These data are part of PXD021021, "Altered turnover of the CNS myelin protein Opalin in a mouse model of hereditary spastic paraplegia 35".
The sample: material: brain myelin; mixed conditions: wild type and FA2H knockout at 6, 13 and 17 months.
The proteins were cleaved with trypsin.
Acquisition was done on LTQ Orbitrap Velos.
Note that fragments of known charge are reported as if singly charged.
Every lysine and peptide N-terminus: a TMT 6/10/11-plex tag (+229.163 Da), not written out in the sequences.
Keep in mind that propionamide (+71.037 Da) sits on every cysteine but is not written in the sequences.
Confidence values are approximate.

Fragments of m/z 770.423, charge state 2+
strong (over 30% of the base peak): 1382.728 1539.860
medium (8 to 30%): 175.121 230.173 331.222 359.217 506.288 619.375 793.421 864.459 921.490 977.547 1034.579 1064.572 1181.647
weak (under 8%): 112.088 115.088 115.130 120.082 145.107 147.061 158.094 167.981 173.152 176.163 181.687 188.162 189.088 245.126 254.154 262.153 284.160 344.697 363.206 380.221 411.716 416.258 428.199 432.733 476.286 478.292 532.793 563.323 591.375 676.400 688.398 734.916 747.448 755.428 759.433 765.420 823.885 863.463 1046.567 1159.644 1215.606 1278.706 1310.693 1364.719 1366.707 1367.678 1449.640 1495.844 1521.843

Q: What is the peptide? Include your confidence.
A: EFICALSITSR (0.99)

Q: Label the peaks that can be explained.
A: 175.121: y_1 | 262.153: y_2 | 363.206: y_3 | 476.286: y_4 | 563.323: y_5 | 676.400: y_6 | 747.448: y_7 | 921.490: y_8 | 1034.579: y_9 | 1181.647: y_10 | 359.217: b_1 | 506.288: b_2 | 619.375: b_3 | 793.421: b_4 | 864.459: b_5 | 977.547: b_6 | 1064.572: b_7 | 1278.706: b_9 | 158.094: y_1-17 | 245.126: y_2-17 | 1046.567: b_7-18 | 1159.644: b_8-18 | 331.222: a_1 | 478.292: a_2 | 591.375: a_3 | 765.420: a_4 | 1539.860: parent | 189.088: internal TS | 112.088: R-17 immonium | 120.082: F immonium | 230.173: tag ion

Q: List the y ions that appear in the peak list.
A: y1, y2, y3, y4, y5, y6, y7, y8, y9 and y10.

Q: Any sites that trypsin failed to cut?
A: None were missed.

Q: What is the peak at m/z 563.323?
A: m/z 563.323 corresponds to y_5, i.e. the last 5 residues (SITSR), charge 1+.

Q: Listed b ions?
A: b1, b2, b3, b4, b5, b6, b7 and b9.